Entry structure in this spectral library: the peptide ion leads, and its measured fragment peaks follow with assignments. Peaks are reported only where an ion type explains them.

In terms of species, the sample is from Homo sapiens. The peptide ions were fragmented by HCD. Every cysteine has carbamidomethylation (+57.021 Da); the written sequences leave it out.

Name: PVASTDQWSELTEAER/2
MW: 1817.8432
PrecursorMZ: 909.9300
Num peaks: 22
169.134 100 a2
175.119 30 y1
197.130 92 b2
268.167 53 b3
355.198 15 b4
375.200 19 y3
504.238 16 y4
571.274 17 b6
605.293 29 y5
699.337 17 b7
718.375 29 y6
847.410 17 y7
901.407 11 parent-NH3^2
901.909 17 parent-NH3^2 M+1
934.449 98 y8
1120.529 73 y9
1231.577 11 y10-NH3
1248.597 55 y10
1363.608 32 y11
1464.672 42 y12
1551.700 39 y13
1622.752 63 y14
Posterior probability: 99%

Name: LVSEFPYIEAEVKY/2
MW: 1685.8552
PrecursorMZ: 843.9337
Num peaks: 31
120.081 9 immonium F
185.164 65 a2
213.159 27 b2
215.139 8 internal IE-CO
217.081 18 internal SE
228.171 4 internal VK
243.134 9 internal IE
282.181 5 b3-H2O
300.191 10 b3
310.176 12 y2
364.148 13 internal SEF
374.207 7 internal PYI
409.244 4 y3
411.221 12 b4-H2O
429.233 16 b4
463.220 6 internal VSEF
477.233 6 internal YIEA
503.247 6 internal PYIE
548.302 5 a5
556.284 15 y9^2
576.298 6 b5
609.324 10 y5
629.822 13 y10^2
738.360 12 y6
851.443 6 y7
1014.515 9 y8
1111.562 100 y9
1258.630 34 y10
1387.667 10 y11
1474.703 62 y12
1573.773 5 y13
Posterior probability: 99%

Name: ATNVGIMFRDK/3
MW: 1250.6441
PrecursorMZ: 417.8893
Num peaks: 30
104.053 17 immonium M
120.081 66 immonium F
129.102 30 y1-H2O
130.086 20 y1-NH3
143.118 34 internal GI-CO
145.097 53 a2
147.113 31 y1
155.082 12 b2-H2O
171.113 9 internal GI
173.092 30 b2
186.124 76 internal NV-CO
198.087 7 internal TN-H2O
214.119 26 internal NV
216.098 33 internal TN
269.125 9 b3-H2O
271.140 16 internal NVG
348.679 11 y5^2
405.221 11 y6^2
433.732 36 y7^2
483.266 20 y8^2
531.773 7 y9-NH3^2
540.286 15 y9^2
565.309 35 y4
590.809 9 y10^2
679.323 6 y5-NH3
696.350 81 y5
809.434 17 y6
849.424 6 y7-NH3
866.456 100 y7
965.527 11 y8
Posterior probability: 99%

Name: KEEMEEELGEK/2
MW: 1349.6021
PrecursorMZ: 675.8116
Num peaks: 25
129.103 100 y1-H2O
130.087 13 y1-NH3
147.113 31 y1
240.135 35 b2-H2O
241.083 8 internal EE-H2O
241.119 5 b2-NH3
259.093 7 internal EE
276.156 4 y2
333.180 37 y3
369.180 7 b3-H2O
387.190 6 b3
390.133 5 internal EEM
446.263 31 y4
575.299 23 y5
647.283 6 b5
667.301 56 parent-NH3^2
704.345 20 y6
815.375 6 y7-H2O
833.393 20 y7
905.372 9 b7
964.436 34 y8
1075.463 20 b9
1093.470 60 y9
1204.504 11 b10
1222.517 55 y10
Posterior probability: 99%

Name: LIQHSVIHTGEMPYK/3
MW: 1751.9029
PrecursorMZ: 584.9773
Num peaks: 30
110.072 67 immonium H
129.103 54 y1-H2O
130.087 15 y1-NH3
136.076 28 immonium Y
147.113 44 y1
199.181 100 a2
227.176 27 b2
407.232 50 y3
464.772 9 b8^2
472.721 12 y8-H2O^2
481.725 30 y8^2
492.296 13 b4
538.275 27 y4
578.973 10 parent-H2O^3
608.333 39 b11^2
631.324 11 y11^2
660.377 10 b6-H2O
673.852 16 b12^2
678.394 14 b6
690.839 28 y12-H2O^2
699.846 44 y12^2
700.353 47 y12^2 M+1
724.335 30 y6
754.876 37 y13-H2O^2
755.368 77 y13-NH3^2
763.887 9 y13^2
791.476 26 b7
825.381 54 y7
962.445 30 y8
1261.638 28 y11
Posterior probability: 99%

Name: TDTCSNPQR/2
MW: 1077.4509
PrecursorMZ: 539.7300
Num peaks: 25
101.071 4 immonium Q
133.043 16 immonium C(cam)
158.092 4 y1-NH3
175.119 52 y1
189.087 44 a2
199.071 11 b2-H2O
217.082 76 b2
226.118 25 internal PQ
234.090 4 internal TC-CO
262.085 12 internal TC
286.150 13 y2-NH3
299.134 4 internal SNP
300.119 7 b3-H2O
303.176 4 y2
318.128 4 b3
362.113 4 internal CSN
383.203 64 y3-NH3
400.230 82 y3
497.246 17 y4-NH3
514.272 41 y4
583.293 5 y5-H2O
601.305 100 y5
761.334 72 y6
862.381 57 y7
977.406 11 y8
Posterior probability: 99%